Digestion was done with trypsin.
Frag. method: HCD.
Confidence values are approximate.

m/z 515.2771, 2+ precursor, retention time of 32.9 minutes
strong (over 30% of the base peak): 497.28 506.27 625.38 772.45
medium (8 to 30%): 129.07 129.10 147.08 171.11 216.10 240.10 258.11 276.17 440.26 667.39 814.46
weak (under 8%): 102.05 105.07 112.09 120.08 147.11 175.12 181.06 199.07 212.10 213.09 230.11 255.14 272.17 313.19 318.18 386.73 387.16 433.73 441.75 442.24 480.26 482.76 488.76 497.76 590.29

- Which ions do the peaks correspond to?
  * 102.05 = a1
* 112.09 = imm(R-NH3)
* 120.08 = imm(F)
* 175.12 = y1
* 230.11 = a2
* 240.10 = b2-H2O
* 255.14 = y2-NH3
* 258.11 = b2
* 272.17 = y2
* 276.17 = internal-FK
* 313.19 = y6²⁺
* 386.73 = y7²⁺
* 387.16 = b3-H2O
* 440.26 = y4
* 442.24 = y8-NH3²⁺
* 480.26 = y5-NH3
* 497.28 = y5
* 506.27 = p-H2O²⁺
* 590.29 = b5
* 625.38 = y6
* 772.45 = y7

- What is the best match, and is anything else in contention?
  [Acetyl]-SQFKGPAPR, 99%

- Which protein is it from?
  Actin-related protein 2/3 complex subunit 3 (ARPC3, O15145), residues 26 to 34.

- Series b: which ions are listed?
  b2 and b5.